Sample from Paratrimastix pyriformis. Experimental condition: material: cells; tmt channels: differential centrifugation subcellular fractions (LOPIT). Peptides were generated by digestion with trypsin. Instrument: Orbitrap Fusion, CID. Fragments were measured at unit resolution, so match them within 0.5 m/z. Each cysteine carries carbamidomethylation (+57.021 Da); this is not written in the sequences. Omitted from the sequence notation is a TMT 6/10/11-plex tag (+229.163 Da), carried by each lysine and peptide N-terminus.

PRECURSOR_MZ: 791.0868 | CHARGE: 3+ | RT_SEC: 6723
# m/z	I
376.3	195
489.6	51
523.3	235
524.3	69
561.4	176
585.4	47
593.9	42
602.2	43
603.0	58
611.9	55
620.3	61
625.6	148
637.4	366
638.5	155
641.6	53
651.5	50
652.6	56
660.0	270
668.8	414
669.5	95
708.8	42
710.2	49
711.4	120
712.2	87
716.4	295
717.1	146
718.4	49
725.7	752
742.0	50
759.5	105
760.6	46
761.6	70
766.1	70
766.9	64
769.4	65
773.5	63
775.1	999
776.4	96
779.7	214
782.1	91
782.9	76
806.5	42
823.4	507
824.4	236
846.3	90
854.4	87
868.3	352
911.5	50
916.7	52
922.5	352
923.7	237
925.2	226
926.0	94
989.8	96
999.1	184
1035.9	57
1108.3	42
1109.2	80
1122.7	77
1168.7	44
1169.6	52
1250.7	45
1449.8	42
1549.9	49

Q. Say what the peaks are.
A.
m/z 376.3: y1 +K
m/z 523.3: y2 +F
m/z 637.4: y3 +N
m/z 823.4: y4 +W
m/z 922.5: y5 +V
m/z 1122.7: y7 +SI
m/z 1250.7: y8 +Q
m/z 776.4: b4
m/z 561.4: b7++ +SEE
m/z 625.6: b8++ +Q
m/z 668.8: b9++ +S
m/z 1449.8: b10 +I
m/z 725.7: b10++
m/z 775.1: b11++ +V
m/z 868.3: b12++ +W
m/z 925.2: b13++ +N
m/z 620.3: y3-NH3
m/z 806.5: y4-NH3
m/z 660.0: b9-H2O++
m/z 716.4: b10-H2O++
m/z 989.8: b14-H2O++ or b14-NH3++
m/z 524.3: y2 iso1
m/z 638.5: y3 iso1
m/z 824.4: y4 iso1
m/z 923.7: y5 iso1

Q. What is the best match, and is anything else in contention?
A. RNEFSEEQSIVWNFK
Certainty: very strong
Close rivals: none close

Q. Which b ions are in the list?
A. b4, b7, b8, b9, b10, b11, b12 and b13.

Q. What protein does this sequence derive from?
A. DNA-directed RNA polymerase subunit beta (PAPYR_7509, A0ABQ8UHD9), residues 593 to 607.